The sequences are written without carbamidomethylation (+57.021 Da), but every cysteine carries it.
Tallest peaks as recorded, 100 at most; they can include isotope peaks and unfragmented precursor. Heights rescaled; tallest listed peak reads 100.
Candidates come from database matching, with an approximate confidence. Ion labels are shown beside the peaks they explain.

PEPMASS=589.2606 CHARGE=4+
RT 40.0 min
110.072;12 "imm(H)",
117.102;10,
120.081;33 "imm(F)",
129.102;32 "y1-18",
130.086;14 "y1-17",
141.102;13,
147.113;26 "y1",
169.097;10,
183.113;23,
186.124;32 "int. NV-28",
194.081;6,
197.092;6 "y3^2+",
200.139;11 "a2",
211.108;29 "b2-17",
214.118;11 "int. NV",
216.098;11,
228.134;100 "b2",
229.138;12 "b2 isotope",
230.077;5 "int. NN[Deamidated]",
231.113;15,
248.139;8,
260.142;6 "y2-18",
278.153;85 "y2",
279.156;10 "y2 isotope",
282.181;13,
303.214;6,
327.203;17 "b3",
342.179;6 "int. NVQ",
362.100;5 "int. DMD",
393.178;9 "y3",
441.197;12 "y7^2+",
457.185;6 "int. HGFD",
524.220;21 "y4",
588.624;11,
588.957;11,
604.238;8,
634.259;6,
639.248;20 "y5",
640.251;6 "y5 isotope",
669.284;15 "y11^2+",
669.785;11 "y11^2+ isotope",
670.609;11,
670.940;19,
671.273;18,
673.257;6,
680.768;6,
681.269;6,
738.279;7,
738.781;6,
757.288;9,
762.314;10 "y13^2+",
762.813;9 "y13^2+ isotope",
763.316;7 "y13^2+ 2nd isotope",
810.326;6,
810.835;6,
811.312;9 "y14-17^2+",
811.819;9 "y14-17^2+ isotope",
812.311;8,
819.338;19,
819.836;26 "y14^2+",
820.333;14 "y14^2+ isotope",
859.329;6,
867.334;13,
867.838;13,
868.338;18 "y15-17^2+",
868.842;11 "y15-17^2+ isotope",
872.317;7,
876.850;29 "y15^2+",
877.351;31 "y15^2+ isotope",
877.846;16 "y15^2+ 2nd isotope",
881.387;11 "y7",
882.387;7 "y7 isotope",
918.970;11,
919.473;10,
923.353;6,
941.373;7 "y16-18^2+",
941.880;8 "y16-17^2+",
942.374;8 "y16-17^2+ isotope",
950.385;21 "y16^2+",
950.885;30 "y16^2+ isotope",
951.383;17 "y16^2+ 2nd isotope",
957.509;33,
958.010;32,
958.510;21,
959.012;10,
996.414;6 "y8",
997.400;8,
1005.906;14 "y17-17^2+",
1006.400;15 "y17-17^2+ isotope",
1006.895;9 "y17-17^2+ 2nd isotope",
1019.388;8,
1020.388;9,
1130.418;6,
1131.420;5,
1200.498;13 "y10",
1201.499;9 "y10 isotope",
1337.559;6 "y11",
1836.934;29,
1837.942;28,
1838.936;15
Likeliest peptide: INVQFNN[Deamidated]GEHGFDNKDMDMK [65%] or INVQFN[Deamidated]NGEHGFDNKDMDMK [30%]
Organism: Homo sapiens
Neutral mass: 2353.013 Da

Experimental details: The sample is from Homo sapiens. The enzyme used for digestion was trypsin. Frag. method: HCD.